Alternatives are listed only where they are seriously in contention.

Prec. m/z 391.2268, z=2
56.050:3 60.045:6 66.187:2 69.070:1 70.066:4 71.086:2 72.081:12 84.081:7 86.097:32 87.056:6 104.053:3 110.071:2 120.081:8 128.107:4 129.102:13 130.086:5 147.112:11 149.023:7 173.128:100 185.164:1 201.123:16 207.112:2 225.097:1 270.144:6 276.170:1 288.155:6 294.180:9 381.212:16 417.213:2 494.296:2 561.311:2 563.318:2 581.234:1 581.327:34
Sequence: SISLSFK (near certain)
Mods: none
Calculated monoisotopic mass: 780.4382 Da
Explained intensity: 83%
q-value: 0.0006
From protein: Arrestin-related trafficking adapter 3 (ALY2, P47029)
Location: 77-83
Organism: Saccharomyces cerevisiae
Precursor neutral mass: 780.439 Da
Stretches of unproven order: S1-I2
Explained peaks:
173.13 → a2
581.33 → y5
86.10 → L/I immonium
201.12 → b2
381.21 → y3
129.10 → y1-H2O
147.11 → y1
294.18 → y2
120.08 → F immonium
84.08 → K-NH3 immonium
288.16 → b3
270.14 → b3-H2O
60.05 → a1
130.09 → y1-NH3
494.30 → y4
563.32 → y5-H2O
276.17 → y2-H2O

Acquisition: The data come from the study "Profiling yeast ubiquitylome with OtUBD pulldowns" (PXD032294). Sampled organism(s): Saccharomyces cerevisiae. The sample: material: whole cell lysate, affinity pulldown eluate; medium: YPD; time: mid-exponential phase. The digestion used trypsin. Source instrument: Q Exactive.